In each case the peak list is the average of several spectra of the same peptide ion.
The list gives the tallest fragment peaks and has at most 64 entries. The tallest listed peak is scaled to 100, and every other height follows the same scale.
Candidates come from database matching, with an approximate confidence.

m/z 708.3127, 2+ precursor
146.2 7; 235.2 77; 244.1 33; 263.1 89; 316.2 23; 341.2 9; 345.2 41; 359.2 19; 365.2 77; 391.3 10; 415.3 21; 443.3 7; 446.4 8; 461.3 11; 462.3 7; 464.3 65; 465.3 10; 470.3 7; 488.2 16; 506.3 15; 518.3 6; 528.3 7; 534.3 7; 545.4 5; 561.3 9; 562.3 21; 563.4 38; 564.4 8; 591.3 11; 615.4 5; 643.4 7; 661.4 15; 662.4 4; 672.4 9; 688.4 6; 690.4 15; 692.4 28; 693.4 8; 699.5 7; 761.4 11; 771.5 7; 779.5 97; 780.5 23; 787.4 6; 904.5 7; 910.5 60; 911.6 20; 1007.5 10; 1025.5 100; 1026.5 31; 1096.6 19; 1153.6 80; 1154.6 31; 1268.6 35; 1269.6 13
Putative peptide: FDGADMSEVVMSK (confident, 99%)
Formula: C59H94N14O22S2 | Calculated mass: 1414.6109 Da | Explained intensity: 75% | Residues whose order the peaks leave open: M11-S12
Peak labels:
y_3	365.2
y_4	464.3
y_5	563.4
y_6	692.4
y_7	779.5
y_8	910.5
y_9	1025.5
y_10	1096.6
y_11	1153.6
y_12	1268.6
b_2	263.1
b_4	391.3
b_5	506.3
b_12	1269.6
y_4-18	446.4
y_5-18	545.4
y_7-18	761.4
y_9-18	1007.5
b_5-18	488.2
a_2	235.2
prec-18^2	699.5
y_4 isotope	465.3
y_5 isotope	564.4
y_6 isotope	693.4
y_7 isotope	780.5
y_8 isotope	911.6
y_9 isotope	1026.5
y_11 isotope	1154.6

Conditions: Species: Zea mays. The fragmentation method was HCD. MS2 resolution: low (0.5 m/z tolerance).